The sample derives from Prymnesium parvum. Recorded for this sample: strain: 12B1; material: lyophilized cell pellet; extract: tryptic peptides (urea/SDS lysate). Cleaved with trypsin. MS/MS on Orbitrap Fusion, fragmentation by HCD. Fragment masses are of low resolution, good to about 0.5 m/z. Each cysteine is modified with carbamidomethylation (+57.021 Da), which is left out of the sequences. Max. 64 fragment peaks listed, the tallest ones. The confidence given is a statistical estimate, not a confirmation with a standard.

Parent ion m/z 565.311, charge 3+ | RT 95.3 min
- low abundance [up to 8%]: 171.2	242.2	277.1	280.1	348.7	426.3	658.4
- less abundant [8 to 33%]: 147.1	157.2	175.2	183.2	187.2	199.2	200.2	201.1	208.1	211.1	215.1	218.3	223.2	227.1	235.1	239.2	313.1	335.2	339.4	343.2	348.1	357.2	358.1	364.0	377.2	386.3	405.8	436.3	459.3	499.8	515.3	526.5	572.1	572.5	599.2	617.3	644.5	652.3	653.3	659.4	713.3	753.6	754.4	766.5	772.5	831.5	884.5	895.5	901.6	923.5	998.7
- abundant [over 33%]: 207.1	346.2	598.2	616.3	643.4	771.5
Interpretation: THFETPPIQALLGAAK (almost certain, 99%)
Modifications: none; Molecular formula: C78H124N20O22; Theoretical neutral mass: 1692.9199 Da; Share of listed intensity explained: 57%; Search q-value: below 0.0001; Protein: Adenosine kinase (AB1Y20_022807, A0AB34JEE0); Protein positions: 146-161; Neutral mass: 1692.911 Da; Stretches of unproven order: T1-H2, F3-E4, G13-A14
Ion assignments: 147.1 = y1; 200.2 = y2-18; 211.1 = a2; 218.3 = y2; 239.2 = b2; 346.2 = y4; 357.2 = b6^2+; 386.3 = b3 or y8^2+; 405.8 = b7^2+; 459.3 = y5; 515.3 = b4; 526.5 = b9^2+; 572.5 = y6; 598.2 = b5-18; 599.2 = b5-18 isotope; 616.3 = b5; 617.3 = b5 isotope; 643.4 = y7; 644.5 = y7 isotope; 713.3 = b6; 754.4 = y8-17; 771.5 = y8; 772.5 = y8 isotope; 884.5 = y9; 923.5 = b8